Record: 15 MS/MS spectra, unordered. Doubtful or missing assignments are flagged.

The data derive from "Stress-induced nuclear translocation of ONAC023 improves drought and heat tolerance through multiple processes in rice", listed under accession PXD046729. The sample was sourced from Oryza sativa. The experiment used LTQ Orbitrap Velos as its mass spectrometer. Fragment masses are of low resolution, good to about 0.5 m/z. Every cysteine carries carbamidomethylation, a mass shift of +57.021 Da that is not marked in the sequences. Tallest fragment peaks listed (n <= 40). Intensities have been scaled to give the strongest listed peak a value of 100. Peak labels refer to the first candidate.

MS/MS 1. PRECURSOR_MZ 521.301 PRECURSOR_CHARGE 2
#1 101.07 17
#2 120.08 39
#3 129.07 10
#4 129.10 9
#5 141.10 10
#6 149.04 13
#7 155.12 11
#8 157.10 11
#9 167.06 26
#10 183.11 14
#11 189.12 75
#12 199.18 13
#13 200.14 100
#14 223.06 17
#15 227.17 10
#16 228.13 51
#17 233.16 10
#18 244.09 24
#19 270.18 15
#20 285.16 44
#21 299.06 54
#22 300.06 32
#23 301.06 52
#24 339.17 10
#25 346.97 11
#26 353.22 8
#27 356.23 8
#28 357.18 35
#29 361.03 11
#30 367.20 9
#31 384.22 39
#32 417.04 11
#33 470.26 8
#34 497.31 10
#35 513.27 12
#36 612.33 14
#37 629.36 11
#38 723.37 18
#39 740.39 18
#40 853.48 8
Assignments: 244.09 -> y(2) +PK, 357.18 -> y(3) +L, 470.26 -> y(4) +I, 129.07 -> y(1)-H2O, 227.17 -> y(2)-NH3, 339.17 -> y(3)-H2O, 120.08 -> Imm-F
Potential peptides: {"T(ph)LFKILPK as its M+2 isotope": "high, 95%"}

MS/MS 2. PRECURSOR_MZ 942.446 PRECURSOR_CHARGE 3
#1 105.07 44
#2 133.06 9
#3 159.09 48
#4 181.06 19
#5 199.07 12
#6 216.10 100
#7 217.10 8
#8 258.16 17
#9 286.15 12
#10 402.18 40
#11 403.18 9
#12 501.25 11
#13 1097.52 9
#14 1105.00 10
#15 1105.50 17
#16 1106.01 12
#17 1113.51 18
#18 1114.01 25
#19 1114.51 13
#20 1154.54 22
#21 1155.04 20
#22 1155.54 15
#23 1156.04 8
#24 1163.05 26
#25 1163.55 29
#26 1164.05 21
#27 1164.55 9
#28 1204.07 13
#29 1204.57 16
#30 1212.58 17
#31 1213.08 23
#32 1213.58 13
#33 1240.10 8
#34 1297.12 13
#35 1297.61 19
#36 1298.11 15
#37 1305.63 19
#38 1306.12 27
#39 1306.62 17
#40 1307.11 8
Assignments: none
Potential peptides: not identified

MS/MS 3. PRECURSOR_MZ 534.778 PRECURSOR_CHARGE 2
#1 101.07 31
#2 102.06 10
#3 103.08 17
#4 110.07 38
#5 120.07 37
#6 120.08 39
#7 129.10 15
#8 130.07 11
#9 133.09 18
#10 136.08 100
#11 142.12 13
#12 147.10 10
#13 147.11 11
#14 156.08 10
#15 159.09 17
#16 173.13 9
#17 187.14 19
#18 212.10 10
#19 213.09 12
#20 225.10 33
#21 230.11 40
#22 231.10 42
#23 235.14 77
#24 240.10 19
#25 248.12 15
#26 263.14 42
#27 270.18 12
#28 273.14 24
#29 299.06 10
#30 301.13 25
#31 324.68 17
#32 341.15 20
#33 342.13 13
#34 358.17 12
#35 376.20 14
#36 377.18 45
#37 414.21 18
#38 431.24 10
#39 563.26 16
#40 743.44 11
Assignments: none
Potential peptides: unidentified

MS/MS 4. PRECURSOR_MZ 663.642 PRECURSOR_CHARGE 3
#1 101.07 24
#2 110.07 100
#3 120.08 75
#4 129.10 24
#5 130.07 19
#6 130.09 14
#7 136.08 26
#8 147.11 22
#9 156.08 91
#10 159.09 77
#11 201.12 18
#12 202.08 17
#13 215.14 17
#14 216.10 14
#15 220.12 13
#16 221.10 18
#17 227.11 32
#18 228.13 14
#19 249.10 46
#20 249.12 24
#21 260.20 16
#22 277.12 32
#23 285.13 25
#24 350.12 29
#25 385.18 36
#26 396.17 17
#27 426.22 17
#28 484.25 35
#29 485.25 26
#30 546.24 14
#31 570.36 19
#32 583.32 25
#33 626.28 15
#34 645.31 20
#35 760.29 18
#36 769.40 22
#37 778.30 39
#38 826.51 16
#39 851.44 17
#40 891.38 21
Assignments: none
Potential peptides: not identified

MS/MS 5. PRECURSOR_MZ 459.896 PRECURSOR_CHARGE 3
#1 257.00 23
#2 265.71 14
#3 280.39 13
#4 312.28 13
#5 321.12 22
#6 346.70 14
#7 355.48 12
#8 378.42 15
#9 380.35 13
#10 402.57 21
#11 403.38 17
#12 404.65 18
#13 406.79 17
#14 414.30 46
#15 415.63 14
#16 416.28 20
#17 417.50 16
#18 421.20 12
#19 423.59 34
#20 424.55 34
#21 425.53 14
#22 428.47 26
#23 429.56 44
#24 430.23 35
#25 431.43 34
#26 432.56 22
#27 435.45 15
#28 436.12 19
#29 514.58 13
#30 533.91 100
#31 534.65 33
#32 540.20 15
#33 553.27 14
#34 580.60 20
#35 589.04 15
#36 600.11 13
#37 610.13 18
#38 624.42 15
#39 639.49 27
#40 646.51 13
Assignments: none
Potential peptides: no peptide assigned

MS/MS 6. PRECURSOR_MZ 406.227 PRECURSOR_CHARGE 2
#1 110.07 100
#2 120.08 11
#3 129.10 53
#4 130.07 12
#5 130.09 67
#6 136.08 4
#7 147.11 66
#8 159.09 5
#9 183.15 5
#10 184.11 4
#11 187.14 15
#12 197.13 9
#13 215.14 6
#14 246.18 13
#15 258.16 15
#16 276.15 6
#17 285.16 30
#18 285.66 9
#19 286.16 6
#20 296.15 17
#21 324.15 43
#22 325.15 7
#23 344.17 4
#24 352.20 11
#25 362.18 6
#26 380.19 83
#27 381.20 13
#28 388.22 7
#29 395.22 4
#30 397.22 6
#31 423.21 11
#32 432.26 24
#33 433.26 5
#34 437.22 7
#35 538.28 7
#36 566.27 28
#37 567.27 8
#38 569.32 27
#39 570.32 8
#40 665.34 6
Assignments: 147.11 -> y(1) +K, 246.18 -> y(2) +V, 388.22 -> y(4) +AA, 569.32 -> y(5) +T(ph), 285.16 -> y(5)++, 423.21 -> b(3) +KLT(ph), 129.10 -> y(1)-H2O, 130.09 -> y(1)-NH3, 665.34 -> y(6)-NH3, 566.27 -> b(6)-H3PO4, 395.22 -> a(3), 567.27 -> b(6)-H3PO4 iso1, 570.32 -> y(5) iso1
Potential peptides: {"KLT(ph)AAVK as its M+1 isotope": "very high, 98%"}

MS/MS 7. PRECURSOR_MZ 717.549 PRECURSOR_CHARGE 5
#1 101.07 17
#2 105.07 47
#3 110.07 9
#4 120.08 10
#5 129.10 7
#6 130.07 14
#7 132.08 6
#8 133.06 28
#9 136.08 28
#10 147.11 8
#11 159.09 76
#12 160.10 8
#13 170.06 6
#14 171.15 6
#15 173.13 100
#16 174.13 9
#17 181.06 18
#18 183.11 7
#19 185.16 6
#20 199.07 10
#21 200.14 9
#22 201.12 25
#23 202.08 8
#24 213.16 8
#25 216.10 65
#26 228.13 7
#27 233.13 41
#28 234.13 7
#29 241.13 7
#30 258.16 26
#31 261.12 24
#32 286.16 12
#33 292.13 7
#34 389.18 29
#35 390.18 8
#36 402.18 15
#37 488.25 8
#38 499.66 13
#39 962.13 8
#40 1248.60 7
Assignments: none
Potential peptides: no reliable match

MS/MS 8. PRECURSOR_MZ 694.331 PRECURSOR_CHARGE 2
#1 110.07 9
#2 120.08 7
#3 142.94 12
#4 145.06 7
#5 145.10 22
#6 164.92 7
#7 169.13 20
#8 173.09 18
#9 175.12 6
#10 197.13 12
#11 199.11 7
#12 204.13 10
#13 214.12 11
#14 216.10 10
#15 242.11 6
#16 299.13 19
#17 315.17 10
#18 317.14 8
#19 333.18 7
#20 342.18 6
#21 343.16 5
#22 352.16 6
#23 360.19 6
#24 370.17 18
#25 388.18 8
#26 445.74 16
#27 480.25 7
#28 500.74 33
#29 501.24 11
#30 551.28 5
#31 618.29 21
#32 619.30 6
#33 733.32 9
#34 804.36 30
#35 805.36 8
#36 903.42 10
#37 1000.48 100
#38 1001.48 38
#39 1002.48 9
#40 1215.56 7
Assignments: none
Potential peptides: no peptide assigned

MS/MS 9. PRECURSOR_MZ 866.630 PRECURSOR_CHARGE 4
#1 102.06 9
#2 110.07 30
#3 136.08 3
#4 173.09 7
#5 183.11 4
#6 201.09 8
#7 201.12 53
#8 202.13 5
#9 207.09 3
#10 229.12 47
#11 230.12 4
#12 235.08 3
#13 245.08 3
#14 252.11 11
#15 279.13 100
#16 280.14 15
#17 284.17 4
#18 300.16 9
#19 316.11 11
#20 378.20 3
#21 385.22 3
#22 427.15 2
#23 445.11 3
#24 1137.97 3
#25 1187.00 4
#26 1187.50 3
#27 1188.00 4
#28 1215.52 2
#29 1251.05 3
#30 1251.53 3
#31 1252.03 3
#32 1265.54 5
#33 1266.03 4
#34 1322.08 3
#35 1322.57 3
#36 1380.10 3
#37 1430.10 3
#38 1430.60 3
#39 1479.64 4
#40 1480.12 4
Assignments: none
Potential peptides: no peptide assigned

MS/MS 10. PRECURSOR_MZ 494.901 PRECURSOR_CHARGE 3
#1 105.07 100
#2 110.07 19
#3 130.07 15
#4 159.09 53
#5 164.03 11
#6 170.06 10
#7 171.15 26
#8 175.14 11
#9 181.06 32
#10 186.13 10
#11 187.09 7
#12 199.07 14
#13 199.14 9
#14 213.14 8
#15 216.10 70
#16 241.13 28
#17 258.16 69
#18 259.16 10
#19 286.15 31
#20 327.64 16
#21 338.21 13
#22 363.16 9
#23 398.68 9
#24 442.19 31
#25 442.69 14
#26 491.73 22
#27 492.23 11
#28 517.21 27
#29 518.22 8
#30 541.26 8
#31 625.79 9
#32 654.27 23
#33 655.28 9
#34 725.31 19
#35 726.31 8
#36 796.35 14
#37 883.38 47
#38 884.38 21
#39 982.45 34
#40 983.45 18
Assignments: 175.14 -> y(1) +R, 517.21 -> y(3) +Y(ph)V, 982.45 -> y(6) +T(ph)RK, 491.73 -> y(6)++, 541.26 -> y(7)++ +V, 654.27 -> b(10)++, 442.69 -> y(6)-H3PO4++, 159.09 -> a(2), 518.22 -> y(3) iso1, 983.45 -> y(6) iso1
Potential peptides: {"EGTIVT(ph)RKY(ph)VR as its M+1 isotope": "very high, 99%"}

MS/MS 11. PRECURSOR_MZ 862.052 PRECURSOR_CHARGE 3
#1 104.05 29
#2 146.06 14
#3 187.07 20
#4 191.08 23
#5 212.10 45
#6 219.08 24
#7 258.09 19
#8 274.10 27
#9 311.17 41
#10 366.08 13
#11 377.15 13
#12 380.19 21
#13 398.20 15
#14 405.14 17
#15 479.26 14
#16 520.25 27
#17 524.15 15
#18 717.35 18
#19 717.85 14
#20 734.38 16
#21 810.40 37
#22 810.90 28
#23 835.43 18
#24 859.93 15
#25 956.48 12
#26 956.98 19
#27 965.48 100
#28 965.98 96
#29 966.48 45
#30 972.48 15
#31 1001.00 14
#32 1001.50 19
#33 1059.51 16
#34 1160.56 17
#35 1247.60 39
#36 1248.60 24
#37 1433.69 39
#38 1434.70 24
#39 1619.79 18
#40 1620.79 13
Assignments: none
Potential peptides: none found

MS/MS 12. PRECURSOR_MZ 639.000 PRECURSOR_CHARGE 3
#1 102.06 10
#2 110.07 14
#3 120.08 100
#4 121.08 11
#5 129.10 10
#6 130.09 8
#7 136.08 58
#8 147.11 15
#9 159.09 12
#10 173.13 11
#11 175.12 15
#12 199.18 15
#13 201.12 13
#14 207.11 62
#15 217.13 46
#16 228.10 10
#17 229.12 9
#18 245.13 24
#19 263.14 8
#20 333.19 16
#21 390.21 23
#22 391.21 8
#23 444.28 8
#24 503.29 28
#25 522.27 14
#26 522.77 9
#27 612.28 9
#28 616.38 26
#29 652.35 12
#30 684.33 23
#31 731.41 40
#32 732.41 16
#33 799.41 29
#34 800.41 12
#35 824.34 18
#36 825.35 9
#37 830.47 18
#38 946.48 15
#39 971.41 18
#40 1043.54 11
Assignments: 147.11 -> y(1) +K, 390.21 -> y(2) +Y(ph), 503.29 -> y(3) +I, 616.38 -> y(4) +I, 731.41 -> y(5) +D, 830.47 -> y(6) +V, 522.27 -> b(4), 129.10 -> y(1)-H2O, 120.08 -> Imm-F, 391.21 -> y(2) iso1, 732.41 -> y(5) iso1
Potential peptides: {"LKIS(ph)SSLKFVDIIY(ph)K as its M+1 isotope": "low, 55%", "LKISSS(ph)LKFVDIIY(ph)K as its M+1 isotope": "very low, 20%", "LKISS(ph)SLKFVDIIY(ph)K as its M+1 isotope": "very low, 20%"}
The peaks do not settle the modification site.

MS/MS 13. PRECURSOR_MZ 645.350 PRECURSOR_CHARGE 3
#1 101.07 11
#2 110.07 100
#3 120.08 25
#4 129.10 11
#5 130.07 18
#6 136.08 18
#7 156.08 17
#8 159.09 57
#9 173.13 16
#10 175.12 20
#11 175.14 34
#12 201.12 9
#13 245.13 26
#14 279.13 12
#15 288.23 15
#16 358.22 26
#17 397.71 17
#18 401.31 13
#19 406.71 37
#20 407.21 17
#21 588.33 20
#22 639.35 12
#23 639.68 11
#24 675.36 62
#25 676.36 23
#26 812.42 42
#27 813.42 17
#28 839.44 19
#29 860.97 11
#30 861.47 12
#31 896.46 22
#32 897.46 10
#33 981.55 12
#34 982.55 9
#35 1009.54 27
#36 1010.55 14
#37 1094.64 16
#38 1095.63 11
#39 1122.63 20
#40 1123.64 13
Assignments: none
Potential peptides: unidentified

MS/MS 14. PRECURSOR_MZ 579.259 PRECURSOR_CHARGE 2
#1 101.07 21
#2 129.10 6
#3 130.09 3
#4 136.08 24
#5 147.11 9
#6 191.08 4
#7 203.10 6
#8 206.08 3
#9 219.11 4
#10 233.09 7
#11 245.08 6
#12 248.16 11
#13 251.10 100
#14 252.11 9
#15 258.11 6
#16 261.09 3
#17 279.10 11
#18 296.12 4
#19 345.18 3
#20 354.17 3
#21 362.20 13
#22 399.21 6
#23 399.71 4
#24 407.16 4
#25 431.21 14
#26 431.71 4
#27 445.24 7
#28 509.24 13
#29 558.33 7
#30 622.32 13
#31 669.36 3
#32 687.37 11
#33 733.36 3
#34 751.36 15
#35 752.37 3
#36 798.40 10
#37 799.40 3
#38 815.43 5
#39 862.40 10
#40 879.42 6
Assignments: none
Potential peptides: no reliable match

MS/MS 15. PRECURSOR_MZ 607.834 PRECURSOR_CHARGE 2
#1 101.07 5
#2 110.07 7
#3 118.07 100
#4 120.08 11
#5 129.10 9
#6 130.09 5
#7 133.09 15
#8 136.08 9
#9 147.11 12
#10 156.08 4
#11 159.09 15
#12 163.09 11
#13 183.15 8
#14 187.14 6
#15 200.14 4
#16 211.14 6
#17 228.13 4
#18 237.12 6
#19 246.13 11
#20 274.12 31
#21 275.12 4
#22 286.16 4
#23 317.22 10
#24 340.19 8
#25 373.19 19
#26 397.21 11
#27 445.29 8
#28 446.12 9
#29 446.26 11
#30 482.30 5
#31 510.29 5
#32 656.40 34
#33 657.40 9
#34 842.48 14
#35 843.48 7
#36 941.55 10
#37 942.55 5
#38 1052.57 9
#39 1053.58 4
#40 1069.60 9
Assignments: none
Potential peptides: no confident match